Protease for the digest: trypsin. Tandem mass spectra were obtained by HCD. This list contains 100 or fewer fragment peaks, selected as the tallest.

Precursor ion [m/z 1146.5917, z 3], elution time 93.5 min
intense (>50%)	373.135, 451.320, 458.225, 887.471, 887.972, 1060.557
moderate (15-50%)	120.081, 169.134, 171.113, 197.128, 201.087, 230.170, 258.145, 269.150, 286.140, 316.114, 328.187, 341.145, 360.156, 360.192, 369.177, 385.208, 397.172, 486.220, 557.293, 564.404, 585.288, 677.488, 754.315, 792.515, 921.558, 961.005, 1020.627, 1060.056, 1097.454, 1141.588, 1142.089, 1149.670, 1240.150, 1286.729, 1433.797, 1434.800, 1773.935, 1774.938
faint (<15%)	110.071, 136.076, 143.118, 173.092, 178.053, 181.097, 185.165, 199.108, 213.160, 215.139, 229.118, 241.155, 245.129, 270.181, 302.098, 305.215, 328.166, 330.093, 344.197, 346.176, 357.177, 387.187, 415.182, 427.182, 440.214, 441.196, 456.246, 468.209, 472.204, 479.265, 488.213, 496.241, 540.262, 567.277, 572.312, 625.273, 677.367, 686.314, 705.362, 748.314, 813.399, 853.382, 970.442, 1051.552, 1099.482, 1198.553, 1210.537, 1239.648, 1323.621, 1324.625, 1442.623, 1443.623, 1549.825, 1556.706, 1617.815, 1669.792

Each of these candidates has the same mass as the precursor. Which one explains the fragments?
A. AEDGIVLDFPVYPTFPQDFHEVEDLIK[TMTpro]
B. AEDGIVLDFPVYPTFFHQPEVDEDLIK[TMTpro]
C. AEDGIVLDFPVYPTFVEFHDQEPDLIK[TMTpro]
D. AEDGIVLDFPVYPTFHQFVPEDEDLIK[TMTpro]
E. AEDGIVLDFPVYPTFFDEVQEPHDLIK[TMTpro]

Option: A; peptide: AEDGIVLDFPVYPTFPQDFHEVEDLIK[TMTpro].

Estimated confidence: 0.99
Fragment matches: immonium H = 110.071; immonium F = 120.081; immonium Y = 136.076; a2 = 173.092; b2 = 201.087; int(GIV) = 270.181; int(DGI) = 286.140; int(EDG) = 302.098; intact tag = 305.215; b3 = 316.114; int(PTF-H2O) = 328.166; int(VLD) = 328.187; int(PQD) = 341.145; int(FPV) = 344.197; int(PTF) = 346.176; int(DFP) = 360.156; int(PVY) = 360.192; b4 = 373.135; int(DGIV) = 385.208; int(EDGI) = 415.182; y1 = 451.320; a5 = 458.225; b5-H2O = 468.209; b5 = 486.220; int(FPQD) = 488.213; a6 = 557.293; y2 = 564.404; b6-H2O = 567.277; b6 = 585.288; int(PQDFH) = 625.273; y3 = 677.488; int(PTFPQD) = 686.314; int(PVYPTF) = 705.362; int(PQDFHE) = 754.315; y4 = 792.515; b8 = 813.399; y12++ = 887.471; y12++ M+1 = 887.972; y5 = 921.558; y13++ = 961.005; y6 = 1020.627; y15-NH3++ = 1051.552; y15++ = 1060.056; y15++ M+1 = 1060.557; y16++ = 1141.588; y16++ M+1 = 1142.089; y7 = 1149.670; y18++ = 1239.648; y8 = 1286.729; b23++ = 1323.621; y9 = 1433.797; y9 M+1 = 1434.800; y12 = 1773.935; y12 M+1 = 1774.938